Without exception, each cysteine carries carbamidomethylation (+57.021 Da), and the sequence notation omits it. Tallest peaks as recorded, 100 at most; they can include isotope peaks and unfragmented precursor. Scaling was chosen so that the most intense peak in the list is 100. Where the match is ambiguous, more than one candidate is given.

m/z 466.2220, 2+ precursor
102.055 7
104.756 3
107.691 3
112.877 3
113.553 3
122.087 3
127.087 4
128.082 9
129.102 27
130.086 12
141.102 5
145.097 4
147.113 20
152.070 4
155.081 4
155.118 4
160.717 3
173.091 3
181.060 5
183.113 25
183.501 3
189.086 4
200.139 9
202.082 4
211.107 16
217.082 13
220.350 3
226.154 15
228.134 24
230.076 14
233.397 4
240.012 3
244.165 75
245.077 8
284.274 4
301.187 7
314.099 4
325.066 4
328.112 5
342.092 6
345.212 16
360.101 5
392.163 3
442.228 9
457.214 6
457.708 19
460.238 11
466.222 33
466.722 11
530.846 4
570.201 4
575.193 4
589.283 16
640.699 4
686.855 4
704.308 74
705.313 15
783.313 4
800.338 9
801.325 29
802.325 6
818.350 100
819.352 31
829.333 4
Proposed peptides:
1) INDEDTPK [secure, 99%]
Mods: none
Calculated monoisotopic mass: 930.4294 Da
Precursor error: +0.0 ppm
Backbone bonds with an ion: 7 of 7
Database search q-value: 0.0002
Source protein: Small ubiquitin-related modifier (bma-smo-1, A0A1P6BLT8)
Measured neutral mass: 930.429 Da
Order taken from the database: none
Fragment matches:
* 147.113 = y1
* 244.165 = y2
* 345.212 = y3
* 460.238 = y4
* 589.283 = y5
* 704.308 = y6
* 818.350 = y7
* 228.134 = b2
* 129.102 = y1-H2O
* 130.086 = y1-NH3
* 226.154 = y2-H2O
* 442.228 = y4-H2O
* 800.338 = y7-H2O
* 801.325 = y7-NH3
* 211.107 = b2-NH3
* 570.201 = b5-NH3
* 200.139 = a2
* 457.214 = precursor-H2O 2+
* 457.708 = precursor-NH3 2+
* 466.222 = precursor 2+
* 189.086 = internal DT-CO
* 202.082 = internal ND-CO
* 217.082 = internal DT
* 230.076 = internal ND
* 245.077 = internal DE
* 342.092 = internal DED-H2O
* 360.101 = internal DED
* 102.055 = imm E
* 466.722 = precursor 2+ 13C
* 705.313 = y6 13C
* 802.325 = y7-NH3 13C
* 819.352 = y7 13C

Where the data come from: The specimen is from Brugia malayi. Conditions of this sample: material: whole worms; time: adult male; treatment: PNGase F deglycosylation in 18O water; extract: total tryptic peptides (no enrichment). Enzyme: trypsin. Mass spectrometer: Q Exactive.